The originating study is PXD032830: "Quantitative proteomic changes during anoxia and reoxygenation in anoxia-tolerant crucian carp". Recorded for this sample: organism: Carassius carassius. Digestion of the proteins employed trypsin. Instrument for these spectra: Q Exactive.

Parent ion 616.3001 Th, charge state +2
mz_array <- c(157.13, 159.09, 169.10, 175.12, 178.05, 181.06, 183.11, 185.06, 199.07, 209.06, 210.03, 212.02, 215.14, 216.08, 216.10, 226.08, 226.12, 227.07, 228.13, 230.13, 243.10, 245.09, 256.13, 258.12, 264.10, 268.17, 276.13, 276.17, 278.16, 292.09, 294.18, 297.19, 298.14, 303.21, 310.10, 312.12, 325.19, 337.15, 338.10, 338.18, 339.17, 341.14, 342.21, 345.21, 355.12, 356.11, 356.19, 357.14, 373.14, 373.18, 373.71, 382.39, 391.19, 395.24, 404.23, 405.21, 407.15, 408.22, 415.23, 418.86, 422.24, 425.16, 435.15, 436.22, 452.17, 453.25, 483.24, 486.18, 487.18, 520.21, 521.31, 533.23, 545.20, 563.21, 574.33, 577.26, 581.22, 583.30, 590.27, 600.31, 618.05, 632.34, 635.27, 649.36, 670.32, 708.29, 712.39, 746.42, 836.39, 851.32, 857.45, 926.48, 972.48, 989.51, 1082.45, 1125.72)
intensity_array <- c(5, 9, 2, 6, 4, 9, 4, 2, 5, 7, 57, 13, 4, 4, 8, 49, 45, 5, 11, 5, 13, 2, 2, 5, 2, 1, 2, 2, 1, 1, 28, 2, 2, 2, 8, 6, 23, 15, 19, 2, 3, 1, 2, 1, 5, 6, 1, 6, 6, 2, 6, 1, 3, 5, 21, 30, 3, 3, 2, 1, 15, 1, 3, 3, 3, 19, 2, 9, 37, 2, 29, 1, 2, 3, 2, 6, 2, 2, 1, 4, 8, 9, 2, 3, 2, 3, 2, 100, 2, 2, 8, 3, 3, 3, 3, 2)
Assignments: 294.18 -> y2, 422.24 -> y3, 521.31 -> y4, 649.36 -> y5, 325.19 -> y5²⁺, 746.42 -> y6, 373.71 -> y6²⁺, 989.51 -> y8, 243.10 -> b2, 357.14 -> b3, 486.18 -> b4, 276.17 -> y2-H2O, 404.23 -> y3-H2O, 405.21 -> y3-NH3, 632.34 -> y5-NH3, 857.45 -> y7-H2O, 972.48 -> y8-NH3, 341.14 -> int. NEP, 355.12 -> int. ENE-H2O, 373.14 -> int. ENE, 453.25 -> int. PQVQ, 600.31 -> int. PQVQF
Possible peptides: {"(+42.01)-AENEPQVQFK": "99%"}
Error: -2.0 ppm
Share of listed intensity explained: 43%
Backbone bonds with an ion: 7 of 9
Measured neutral mass: 1230.586 Da